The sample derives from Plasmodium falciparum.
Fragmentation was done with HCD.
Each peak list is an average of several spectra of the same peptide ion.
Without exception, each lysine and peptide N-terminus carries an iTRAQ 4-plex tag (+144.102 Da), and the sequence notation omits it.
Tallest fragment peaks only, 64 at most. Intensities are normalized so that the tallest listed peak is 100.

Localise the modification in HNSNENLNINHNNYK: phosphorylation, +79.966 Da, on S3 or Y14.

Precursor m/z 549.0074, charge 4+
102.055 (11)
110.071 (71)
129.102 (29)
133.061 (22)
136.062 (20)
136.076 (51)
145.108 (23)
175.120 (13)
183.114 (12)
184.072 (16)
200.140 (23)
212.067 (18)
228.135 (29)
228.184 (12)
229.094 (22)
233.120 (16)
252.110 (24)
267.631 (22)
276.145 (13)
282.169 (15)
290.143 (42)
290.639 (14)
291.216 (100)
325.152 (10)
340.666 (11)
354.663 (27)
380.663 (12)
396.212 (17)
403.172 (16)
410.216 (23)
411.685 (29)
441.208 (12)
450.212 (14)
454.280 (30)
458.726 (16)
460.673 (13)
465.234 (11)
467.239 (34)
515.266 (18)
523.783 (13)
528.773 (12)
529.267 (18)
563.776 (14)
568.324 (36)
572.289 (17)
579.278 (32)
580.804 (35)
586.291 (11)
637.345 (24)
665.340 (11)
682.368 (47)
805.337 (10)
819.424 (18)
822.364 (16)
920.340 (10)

Result: site S3, HNS(ph)NENLNINHNNYK. Agreement with y3 at 568.324, y8²⁺ at 580.804 and y4 at 682.368 is found for S3 but not for Y14.

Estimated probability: 99%
Fragment matches: 102.055: imm(E) | 110.071: imm(H) | 136.076: imm(Y) | 145.108: intact tag | 200.140: int NL-CO | 228.135: int NL | 229.094: int NN | 233.120: b3-H3PO4²⁺ | 252.110: int NH | 282.169: b1 | 290.143: b4-H3PO4²⁺ | 291.216: y1 | 354.663: b5-H3PO4²⁺ | 396.212: b2 | 410.216: y5²⁺ | 411.685: b6-H3PO4²⁺ | 450.212: y13⁴⁺ | 454.280: y2 | 458.726: y6-NH3²⁺ | 460.673: b6²⁺ | 465.234: b3-H3PO4 | 467.239: y6²⁺ | 515.266: y7-NH3²⁺ | 523.783: y7²⁺ | 568.324: y3 | 572.289: y8-NH3²⁺ | 579.278: b4-H3PO4 | 580.804: y8²⁺ | 637.345: y9²⁺ | 665.340: y4-NH3 | 682.368: y4 | 819.424: y5 | 822.364: b6-H3PO4 | 920.340: b6